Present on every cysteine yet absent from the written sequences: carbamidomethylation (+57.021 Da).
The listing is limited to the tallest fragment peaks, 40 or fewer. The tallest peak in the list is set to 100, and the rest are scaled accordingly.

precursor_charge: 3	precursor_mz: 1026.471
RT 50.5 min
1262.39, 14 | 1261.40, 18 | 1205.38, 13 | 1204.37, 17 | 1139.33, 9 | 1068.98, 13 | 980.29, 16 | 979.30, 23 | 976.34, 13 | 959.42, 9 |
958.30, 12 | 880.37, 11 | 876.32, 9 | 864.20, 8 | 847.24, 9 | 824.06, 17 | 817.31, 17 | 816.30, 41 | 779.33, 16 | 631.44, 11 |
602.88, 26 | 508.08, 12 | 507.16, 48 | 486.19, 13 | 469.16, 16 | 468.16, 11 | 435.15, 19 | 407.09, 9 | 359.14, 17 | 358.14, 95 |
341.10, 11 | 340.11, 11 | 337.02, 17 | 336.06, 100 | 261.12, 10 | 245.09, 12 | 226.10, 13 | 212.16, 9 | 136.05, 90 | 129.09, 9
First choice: DGYVPFFDPTGTIYNEGPQYGCIQPNK
How sure: probable, 90%
Elemental formula: C140H197N33O44S | Monoisotopic mass: 3076.3913 Da | Explained intensity: 75% | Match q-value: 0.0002 | Protein's organism: Homo sapiens
Labelled peaks: {"129.09": "y1-H2O", "136.05": "immonium Y", "261.12": "y2", "336.06": "b3", "340.11": "y3-H2O or b6^2", "341.10": "y3-NH3", "358.14": "y3", "359.14": "y3 M+1", "407.09": "a4", "435.15": "b4", "468.16": "y4-H2O", "469.16": "y4-NH3", "486.19": "y4", "602.88": "y10^2", "631.44": "y11^2", "816.30": "y7", "817.31": "y7 M+1", "979.30": "y8", "980.29": "y8 M+1", "1068.98": "y19^2", "1139.33": "b10", "1204.37": "y10", "1205.38": "y10 M+1", "1261.40": "y11", "1262.39": "y11 M+1"}

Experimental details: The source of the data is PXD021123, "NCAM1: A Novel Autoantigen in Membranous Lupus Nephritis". The sample comes from Homo sapiens. Experimental condition: material: frozen kidney biopsy tissue; extract: IgG co-immunoprecipitation (protein G beads). Protein cleavage by trypsin. The mass spectrometer was Orbitrap Fusion Lumos. Fragment masses are of low resolution, good to about 0.5 m/z.